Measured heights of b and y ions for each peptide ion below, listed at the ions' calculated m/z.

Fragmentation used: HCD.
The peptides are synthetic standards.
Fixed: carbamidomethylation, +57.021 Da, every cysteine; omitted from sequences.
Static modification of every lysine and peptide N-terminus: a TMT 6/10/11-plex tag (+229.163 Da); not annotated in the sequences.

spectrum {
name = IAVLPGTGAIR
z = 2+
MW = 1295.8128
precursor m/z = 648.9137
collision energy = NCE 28
| Product m/z | RA | Ion |
| ----- | ----- | ----- |
| 175.119 | 38.0 | y1 |
| 343.254 | 86.0 | b1 |
| 414.291 | 46.0 | b2 |
| 513.360 | 59.0 | b3 |
| 626.444 | 100.0 | b4 |
| 671.383 | 86.0 | y7 |
| 780.518 | 5.0 | b6 |
| 784.468 | 34.0 | y8 |
| 881.566 | 5.0 | b7 |
| 883.536 | 27.0 | y9 |
| 938.587 | 6.0 | b8 |
| 954.573 | 83.0 | y10 |
| 1009.624 | 14.0 | b9 |
}

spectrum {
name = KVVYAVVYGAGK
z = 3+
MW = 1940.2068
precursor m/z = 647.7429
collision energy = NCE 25
| Product m/z | RA | Ion |
| ----- | ----- | ----- |
| 343.752 | 2.0 | b2^2+ |
| 362.713 | 8.0 | y5^2+ |
| 376.276 | 4.0 | y1 |
| 393.286 | 9.0 | b3^2+ |
| 412.247 | 2.0 | y6^2+ |
| 433.297 | 21.0 | y2 |
| 474.818 | 8.0 | b4^2+ |
| 504.334 | 14.0 | y3 |
| 510.336 | 22.0 | b5^2+ |
| 559.871 | 64.0 | b6^2+ |
| 561.356 | 53.0 | y4 |
| 609.405 | 100.0 | b7^2+ |
| 690.936 | 47.0 | b8^2+ |
| 719.447 | 26.0 | b9^2+ |
| 724.419 | 44.0 | y5 |
| 754.966 | 22.0 | b10^2+ |
| 783.476 | 4.0 | b11^2+ |
| 785.565 | 1.0 | b3 |
| 823.488 | 19.0 | y6 |
| 922.556 | 5.0 | y7 |
| 948.628 | 1.0 | b4 |
| 993.593 | 3.0 | y8 |
| 1019.665 | 2.0 | b5 |
| 1118.734 | 7.0 | b6 |
| 1156.656 | 3.0 | y9 |
| 1217.802 | 6.0 | b7 |
}

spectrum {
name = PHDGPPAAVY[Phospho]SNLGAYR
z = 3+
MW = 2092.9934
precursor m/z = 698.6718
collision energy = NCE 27
| Product m/z | RA | Ion |
| ----- | ----- | ----- |
| 175.119 | 5.0 | y1 |
| 290.158 | 5.0 | b3^2+ |
| 318.669 | 16.0 | b4^2+ |
| 338.182 | 6.0 | y2 |
| 367.195 | 48.0 | b5^2+ |
| 409.219 | 5.0 | y3 |
| 415.722 | 12.0 | b6^2+ |
| 451.240 | 62.0 | b7^2+ |
| 464.282 | 5.0 | b2 |
| 466.241 | 20.0 | y4 |
| 486.759 | 100.0 | b8^2+ |
| 536.293 | 32.0 | b9^2+ |
| 561.753 | 20.0 | y9^2+ |
| 579.309 | 19.0 | b3 |
| 597.271 | 18.0 | y10^2+ |
| 636.330 | 25.0 | b4 |
| 657.808 | 24.0 | b10^2+ |
| 701.324 | 4.0 | b11^2+ |
| 729.842 | 16.0 | y13^2+ |
| 733.383 | 4.0 | b5 |
| 758.353 | 15.0 | y14^2+ |
| 780.400 | 23.0 | y7 |
| 814.887 | 7.0 | b13^2+ |
| 815.867 | 2.0 | y15^2+ |
| 843.398 | 4.0 | b14^2+ |
| 878.917 | 3.0 | b15^2+ |
| 901.473 | 14.0 | b7 |
| 972.510 | 15.0 | b8 |
| 1023.430 | 37.0 | y8 |
| 1071.578 | 4.0 | b9 |
| 1122.498 | 22.0 | y9 |
| 1193.535 | 17.0 | y10 |
| 1264.572 | 6.0 | y11 |
| 1361.625 | 8.0 | y12 |
}

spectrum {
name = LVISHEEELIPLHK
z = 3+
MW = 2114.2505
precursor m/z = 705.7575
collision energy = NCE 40
| Product m/z | RA | Ion |
| ----- | ----- | ----- |
| 257.171 | 26.0 | y2^2+ |
| 313.713 | 5.0 | y3^2+ |
| 343.254 | 7.0 | b1 |
| 362.239 | 15.0 | y4^2+ |
| 376.276 | 36.0 | y1 |
| 390.252 | 21.0 | b5^2+ |
| 418.781 | 2.0 | y5^2+ |
| 442.323 | 10.0 | b2 |
| 454.774 | 32.0 | b6^2+ |
| 513.335 | 35.0 | y2 |
| 519.295 | 58.0 | b7^2+ |
| 555.407 | 13.0 | b3 |
| 583.816 | 100.0 | b8^2+ |
| 626.419 | 8.0 | y3 |
| 640.358 | 26.0 | b9^2+ |
| 642.439 | 22.0 | b4 |
| 723.471 | 74.0 | y4 |
| 779.498 | 7.0 | b5 |
| 836.556 | 6.0 | y5 |
| 908.540 | 4.0 | b6 |
| 1037.583 | 3.0 | b7 |
| 1166.625 | 6.0 | b8 |
| 1279.710 | 4.0 | b9 |
}

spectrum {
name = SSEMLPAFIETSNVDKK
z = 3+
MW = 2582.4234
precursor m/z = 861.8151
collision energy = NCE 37
| Product m/z | RA | Ion |
| ----- | ----- | ----- |
| 317.202 | 12.0 | b1 |
| 367.270 | 70.0 | y2^2+ |
| 376.276 | 22.0 | y1 |
| 404.234 | 8.0 | b2 |
| 424.784 | 5.0 | y3^2+ |
| 474.318 | 10.0 | y4^2+ |
| 531.340 | 6.0 | y5^2+ |
| 533.277 | 49.0 | b3 |
| 574.856 | 9.0 | y6^2+ |
| 625.379 | 19.0 | y7^2+ |
| 664.317 | 87.0 | b4 |
| 689.901 | 9.0 | y8^2+ |
| 733.534 | 29.0 | y2 |
| 746.443 | 7.0 | y9^2+ |
| 777.401 | 100.0 | b5 |
| 819.977 | 7.0 | y10^2+ |
| 848.561 | 15.0 | y3 |
| 855.496 | 4.0 | y11^2+ |
| 874.454 | 6.0 | b6 |
| 904.022 | 26.0 | y12^2+ |
| 945.491 | 31.0 | b7 |
| 947.629 | 5.0 | y4 |
| 960.564 | 3.0 | y13^2+ |
| 1026.084 | 2.0 | y14^2+ |
| 1061.672 | 7.0 | y5 |
| 1092.560 | 18.0 | b8 |
| 1104.585 | 2.0 | b16^2+ |
| 1148.704 | 11.0 | y6 |
| 1205.644 | 9.0 | b9 |
| 1249.752 | 13.0 | y7 |
| 1334.686 | 4.0 | b10 |
| 1378.794 | 10.0 | y8 |
| 1491.878 | 4.0 | y9 |
| 1638.947 | 1.0 | y10 |
| 1807.037 | 4.0 | y12 |
| 1850.904 | 2.0 | b15 |
}

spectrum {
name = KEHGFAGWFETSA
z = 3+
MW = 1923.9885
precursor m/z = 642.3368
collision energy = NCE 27
| Product m/z | RA | Ion |
| ----- | ----- | ----- |
| 177.087 | 41.0 | y2 |
| 278.135 | 17.0 | y3 |
| 358.739 | 1.0 | b2^2+ |
| 407.177 | 2.0 | y4 |
| 427.268 | 5.0 | b3^2+ |
| 455.779 | 3.0 | b4^2+ |
| 529.313 | 10.0 | b5^2+ |
| 564.832 | 16.0 | b6^2+ |
| 587.428 | 1.0 | b1 |
| 593.343 | 49.0 | b7^2+ |
| 686.382 | 100.0 | b8^2+ |
| 716.471 | 2.0 | b2 |
| 759.917 | 57.0 | b9^2+ |
| 824.438 | 68.0 | b10^2+ |
| 874.962 | 11.0 | b11^2+ |
}